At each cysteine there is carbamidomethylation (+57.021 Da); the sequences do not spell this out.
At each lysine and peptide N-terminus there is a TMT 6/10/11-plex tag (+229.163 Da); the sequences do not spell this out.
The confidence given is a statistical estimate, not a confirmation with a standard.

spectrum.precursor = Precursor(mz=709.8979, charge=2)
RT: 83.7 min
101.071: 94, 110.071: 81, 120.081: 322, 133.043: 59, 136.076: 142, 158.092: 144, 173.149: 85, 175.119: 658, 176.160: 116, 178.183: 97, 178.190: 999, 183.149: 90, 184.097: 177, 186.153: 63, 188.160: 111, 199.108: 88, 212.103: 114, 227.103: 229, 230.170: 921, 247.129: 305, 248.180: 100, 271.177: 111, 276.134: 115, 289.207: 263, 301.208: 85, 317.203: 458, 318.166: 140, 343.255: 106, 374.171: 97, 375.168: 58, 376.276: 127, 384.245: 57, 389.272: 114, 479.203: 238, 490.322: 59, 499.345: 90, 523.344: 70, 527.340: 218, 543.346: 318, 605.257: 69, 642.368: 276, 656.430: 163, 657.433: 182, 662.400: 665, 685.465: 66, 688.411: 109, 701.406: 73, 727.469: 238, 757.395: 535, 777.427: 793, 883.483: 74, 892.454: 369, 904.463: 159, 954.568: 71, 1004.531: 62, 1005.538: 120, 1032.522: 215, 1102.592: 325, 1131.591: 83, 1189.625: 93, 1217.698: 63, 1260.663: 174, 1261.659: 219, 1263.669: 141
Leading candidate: SPLN[+0.9840]DFQVLR
Certainty: very high, 99%
Could also be: -
PTMs: deamidation on N4
Monoisotopic mass: 1417.7768 Da
Intensity explained: 54%
Bonds covered: 9 of 9
Measured neutral mass: 1417.781 Da
Order not fixed by the main ion series: none
Explained peaks: {"230.170": "intact tag", "777.427": "y6", "662.400": "y5", "175.119": "y1", "757.395": "b5", "317.203": "b1", "892.454": "y7", "1102.592": "y9", "120.081": "Imm-F", "642.368": "b4", "289.207": "a1", "527.340": "b3", "1032.522": "b7", "904.463": "b6", "158.092": "y1-NH3", "1005.538": "y8", "276.134": "internal FQ", "271.177": "y2-NH3", "101.071": "Imm-Q", "499.345": "a3", "1131.591": "b8", "1004.531": "a7"}

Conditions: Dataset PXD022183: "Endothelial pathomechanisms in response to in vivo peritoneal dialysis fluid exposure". Sample organism: Homo sapiens. Micro-dissected arteriolar rings lysed in urea/thiourea/CHAPS buffer, FASP tryptic digestion, TMT 10-plex labelling, pooled, high-pH reverse-phase offline fractionation, low-pH nano-LC-MS/MS with data-dependent top-15 HCD on Orbitrap. Protein cleavage by trypsin. The peptide ions were fragmented by HCD; the mass spectrometer was Q Exactive.